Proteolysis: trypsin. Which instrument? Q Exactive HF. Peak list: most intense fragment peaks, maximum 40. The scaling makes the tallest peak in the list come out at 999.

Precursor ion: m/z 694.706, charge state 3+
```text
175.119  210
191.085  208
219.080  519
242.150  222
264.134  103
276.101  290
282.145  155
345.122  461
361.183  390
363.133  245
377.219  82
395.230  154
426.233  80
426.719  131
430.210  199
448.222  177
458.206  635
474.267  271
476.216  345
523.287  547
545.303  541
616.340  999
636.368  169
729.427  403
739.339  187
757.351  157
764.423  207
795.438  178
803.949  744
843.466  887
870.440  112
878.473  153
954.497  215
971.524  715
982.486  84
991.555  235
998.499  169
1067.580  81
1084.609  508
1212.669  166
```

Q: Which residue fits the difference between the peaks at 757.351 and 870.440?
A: The gap amounts to 113.089; the matching residue is leucine or isoleucine (L/I) at residue mass 113.084.

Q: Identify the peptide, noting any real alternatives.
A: M(+15.99)AGSIPPSLQLQNLAALGER
How sure: secure, 99%

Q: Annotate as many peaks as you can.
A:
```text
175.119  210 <y1>
191.085  208 <a2>
219.080  519 <b2>
242.150  222 <LQ internal>
264.134  103 <PPS-H2O internal>
276.101  290 <b3>
282.145  155 <PPS internal>
345.122  461 <b4-H2O>
361.183  390 <y3>
363.133  245 <b4>
377.219  82 <?>
395.230  154 <SIPP internal>
426.233  80 <PSLQ internal>
426.719  131 <?>
430.210  199 <?>
448.222  177 <a5>
458.206  635 <b5-H2O>
474.267  271 <y4>
476.216  345 <b5>
523.287  547 <PPSLQ internal>
545.303  541 <y5>
616.340  999 <y6>
636.368  169 <PPSLQL internal>
729.427  403 <y7>
739.339  187 <b8-H2O>
757.351  157 <b8>
764.423  207 <?>
795.438  178 <y15-NH3^2+>
803.949  744 <y15^2+>
843.466  887 <y8>
870.440  112 <b9>
878.473  153 <?>
954.497  215 <y9-NH3>
971.524  715 <y9>
982.486  84 <?>
991.555  235 <?>
998.499  169 <b10>
1067.580  81 <y10-NH3>
1084.609  508 <y10>
1212.669  166 <y11>
```

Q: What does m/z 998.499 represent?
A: The signal at m/z 998.499 corresponds to b10, namely the first 10 residues (MAGSIPPSLQ), charge 1+.

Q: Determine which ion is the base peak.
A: For m/z 616.340, the assignment is y6: the last 6 residues (AALGER), charge 1+.